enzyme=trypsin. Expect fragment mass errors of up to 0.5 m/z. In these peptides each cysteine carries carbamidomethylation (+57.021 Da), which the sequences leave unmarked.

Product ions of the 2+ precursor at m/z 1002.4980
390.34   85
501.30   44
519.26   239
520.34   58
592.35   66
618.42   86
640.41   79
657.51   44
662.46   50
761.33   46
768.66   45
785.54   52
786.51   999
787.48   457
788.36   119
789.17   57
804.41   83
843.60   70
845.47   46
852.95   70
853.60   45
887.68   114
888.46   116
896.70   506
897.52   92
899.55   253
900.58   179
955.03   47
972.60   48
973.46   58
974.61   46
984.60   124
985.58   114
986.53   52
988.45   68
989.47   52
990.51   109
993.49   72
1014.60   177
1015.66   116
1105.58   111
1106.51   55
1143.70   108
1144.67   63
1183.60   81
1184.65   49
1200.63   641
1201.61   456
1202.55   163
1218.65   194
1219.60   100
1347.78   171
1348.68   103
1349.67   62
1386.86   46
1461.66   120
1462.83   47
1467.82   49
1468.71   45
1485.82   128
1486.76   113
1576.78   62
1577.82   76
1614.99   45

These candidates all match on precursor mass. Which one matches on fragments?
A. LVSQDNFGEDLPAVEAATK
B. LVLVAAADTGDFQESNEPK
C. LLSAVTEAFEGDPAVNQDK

A = LVSQDNFGEDLPAVEAATK.

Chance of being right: 99%
Peak assignments: y4 = 390.34, y5-H2O = 501.30, y5 = 519.26, y5+i = 520.34, y6 = 618.42, b6-NH3 = 640.41, b6 = 657.51, y8 = 786.51, y8+i = 787.48, b7 = 804.41, b8-H2O = 843.60, y16²⁺ = 852.95, y17-H2O²⁺ = 887.68, y17²⁺ = 896.70, y9 = 899.55, y9+i = 900.58, b9-H2O = 972.60, b9-NH3 = 973.46, b9 = 990.51, parent-H2O²⁺ = 993.49, y10 = 1014.60, y10+i = 1015.66, b10 = 1105.58, b10+i = 1106.51, y11 = 1143.70, y11+i = 1144.67, y12-NH3 = 1183.60, y12-NH3+i = 1184.65, y12 = 1200.63, y12+i = 1201.61, b11 = 1218.65, b11+i = 1219.60, y13 = 1347.78, y13+i = 1348.68, y14 = 1461.66, y14+i = 1462.83, b14-H2O = 1467.82, b14 = 1485.82, b14+i = 1486.76, y15 = 1576.78